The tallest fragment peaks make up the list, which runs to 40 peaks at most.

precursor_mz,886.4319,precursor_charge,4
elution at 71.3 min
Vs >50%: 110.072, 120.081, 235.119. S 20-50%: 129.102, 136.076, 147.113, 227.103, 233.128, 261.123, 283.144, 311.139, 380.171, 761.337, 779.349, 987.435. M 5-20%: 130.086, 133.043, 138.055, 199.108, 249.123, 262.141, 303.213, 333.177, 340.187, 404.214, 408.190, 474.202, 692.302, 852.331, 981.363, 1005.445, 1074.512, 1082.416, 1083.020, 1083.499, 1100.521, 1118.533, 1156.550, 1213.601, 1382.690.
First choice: HPYFYAPELLFFAKRYKAAFTEC[+57.0215]C[+57.0215]QAADK (prob. 99%)
Elemental formula: C166H236N40O43S2 | Mass error: +0.9 ppm | Explained intensity: 97% | Taxon: Homo sapiens
Identified fragments: 110.07 [imm. H]; 120.08 [imm. F]; 129.10 [y(1)-18]; 130.09 [y(1)-17]; 133.04 [imm. C(cam)]; 136.08 [imm. Y]; 147.11 [y(1)]; 199.11 [internal PE-28]; 227.10 [internal PE]; 233.13 [internal PY-28]; 235.12 [b(2)]; 249.12 [internal FT]; 261.12 [internal PY]; 262.14 [y(2)]; 283.14 [internal YF-28]; 311.14 [internal YF]; 333.18 [y(3)]; 340.19 [internal PEL]; 380.17 [b(3)-18]; 404.21 [y(4)]; 408.19 [internal PYF]; 474.20 [internal YFY]; 692.30 [y(6)]; 761.34 [b(6)-18]; 779.35 [b(6)]; 852.33 [y(7)]; 981.36 [y(8)]; 987.44 [b(8)-18]; 1005.45 [b(8)]; 1074.51 [y(18)-17^2+]; 1082.42 [y(9)]; 1083.02 [y(18)^2+]; 1100.52 [b(9)-18]; 1118.53 [b(9)]; 1156.55 [y(19)^2+]; 1213.60 [b(10)-18]; 1382.69 [y(23)^2+]

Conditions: The sample comes from Homo sapiens. Sample details: material: peripheral blood mononuclear cell culture supernatant; treatment: untreated control; extract: secreted proteins; method: Q Exactive shotgun proteomics. Enzyme used for proteolysis: trypsin. Acquired with HCD fragmentation.